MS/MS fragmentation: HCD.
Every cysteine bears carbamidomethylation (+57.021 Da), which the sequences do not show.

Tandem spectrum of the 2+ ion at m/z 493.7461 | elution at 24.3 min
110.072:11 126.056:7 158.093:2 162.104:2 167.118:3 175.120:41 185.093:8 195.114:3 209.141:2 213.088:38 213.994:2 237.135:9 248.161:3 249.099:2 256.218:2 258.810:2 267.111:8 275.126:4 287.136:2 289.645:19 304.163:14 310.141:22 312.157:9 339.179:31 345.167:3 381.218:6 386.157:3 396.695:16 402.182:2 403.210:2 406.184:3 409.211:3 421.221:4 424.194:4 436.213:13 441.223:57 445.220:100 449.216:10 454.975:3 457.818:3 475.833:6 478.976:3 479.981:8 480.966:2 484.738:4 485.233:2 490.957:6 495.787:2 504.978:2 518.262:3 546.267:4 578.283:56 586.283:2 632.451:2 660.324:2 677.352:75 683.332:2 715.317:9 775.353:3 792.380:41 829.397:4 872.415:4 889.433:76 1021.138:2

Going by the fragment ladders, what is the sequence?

The uncharged mass of the precursor at m/z 493.7461 (2+) is 985.478 Da.

Starting from water plus a proton (19.018), the y series reads from the C-terminus:
y1 175.120: +156.102 = R
y2 304.163: +129.043 = E
y3 441.223: +137.060 = H
y4 578.283: +137.060 = H
y5 677.352: +99.069 = V
y6 792.380: +115.028 = D
y7 889.433: +97.053 = P
Spacing between the final y ion and MH+: 97.05 = P

b ladder from the N-terminus, baseline proton = 1.007:
b2 195.114: +194.107 = maybe P + P
b3 310.141: +115.027 = D
b4 409.211: +99.070 = V
b5 546.267: +137.056 = H
b6 683.332: +137.065 = H
From the final b ion to the whole peptide (MH+ minus water): 285.14 = a gap that may be E + R, or V + W (this step gives no order)

Sequence matched: PPDVHHER (theoretical mass 985.473 Da).

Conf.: 99%
Assignments: 445.220 [y7^2]; 889.433 [y7]; 677.352 [y5]; 441.223 [y3]; 578.283 [y4]; 175.120 [y1]; 792.380 [y6]; 213.088 [internal-PD]; 339.179 [y5^2]; 310.141 [b3]; 289.645 [y4^2]; 396.695 [y6^2]; 304.163 [y2]; 436.213 [y7-18^2]; 110.072 [imm H]; 449.216 [internal-PDVH]; 312.157 [internal-PDV]; 715.317 [internal-PDVHHE]; 237.135 [internal-VH]; 185.093 [internal-PD-28]; 267.111 [internal-HE]; 381.218 [a4]; 546.267 [b5]; 275.126 [internal-HH]; 872.415 [y7-17]; 484.738 [precursor-18^2]; 424.194 [y3-17]; 167.118 [a2]; 195.114 [b2]; 775.353 [y6-17]; 409.211 [b4]; 683.332 [b6]; 485.233 [precursor-17^2]; 660.324 [y5-17]; 209.141 [internal-VH-28]; 249.099 [internal-HE-18]; 287.136 [y2-17]; 158.093 [y1-17]